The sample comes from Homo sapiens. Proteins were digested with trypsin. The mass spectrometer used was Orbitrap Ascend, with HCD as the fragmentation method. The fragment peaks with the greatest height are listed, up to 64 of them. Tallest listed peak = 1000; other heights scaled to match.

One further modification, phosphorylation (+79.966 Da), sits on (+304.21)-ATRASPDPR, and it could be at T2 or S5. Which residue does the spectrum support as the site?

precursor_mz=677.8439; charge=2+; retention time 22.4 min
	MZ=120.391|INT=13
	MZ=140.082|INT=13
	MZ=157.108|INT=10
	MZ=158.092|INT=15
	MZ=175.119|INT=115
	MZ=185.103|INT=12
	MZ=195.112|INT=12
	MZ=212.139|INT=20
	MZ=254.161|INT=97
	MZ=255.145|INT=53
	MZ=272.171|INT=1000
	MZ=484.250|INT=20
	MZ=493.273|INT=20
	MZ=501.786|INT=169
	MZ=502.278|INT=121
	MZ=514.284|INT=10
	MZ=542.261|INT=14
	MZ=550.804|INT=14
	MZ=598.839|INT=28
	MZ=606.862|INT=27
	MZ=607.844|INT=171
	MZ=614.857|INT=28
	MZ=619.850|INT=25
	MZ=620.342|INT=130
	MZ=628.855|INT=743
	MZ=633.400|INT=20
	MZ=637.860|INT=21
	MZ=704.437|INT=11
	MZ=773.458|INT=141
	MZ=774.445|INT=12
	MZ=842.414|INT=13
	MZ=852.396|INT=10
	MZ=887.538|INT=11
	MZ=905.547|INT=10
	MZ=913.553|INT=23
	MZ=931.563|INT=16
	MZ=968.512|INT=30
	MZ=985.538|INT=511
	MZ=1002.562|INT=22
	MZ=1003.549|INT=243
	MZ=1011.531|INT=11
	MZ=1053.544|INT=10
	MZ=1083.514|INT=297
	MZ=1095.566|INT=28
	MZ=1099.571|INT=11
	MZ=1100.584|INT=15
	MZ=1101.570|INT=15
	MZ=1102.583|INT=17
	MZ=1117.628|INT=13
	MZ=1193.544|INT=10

Take b3 at 633.400 and b4 at 704.437: this evidence fits S5 and not T2. Site: S5. Peptide: (+304.21)-ATRAS(+79.97)PDPR.

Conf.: 0.99
Peak identities:
175.119,y1
272.171,y2
484.250,y4
633.400,b3
704.437,b4
1083.514,b7
542.261,b7^2
157.108,y1-18
158.092,y1-17
254.161,y2-18
255.145,y2-17
773.458,b5-98
985.538,b7-98
493.273,b7-98^2
628.855,p-98^2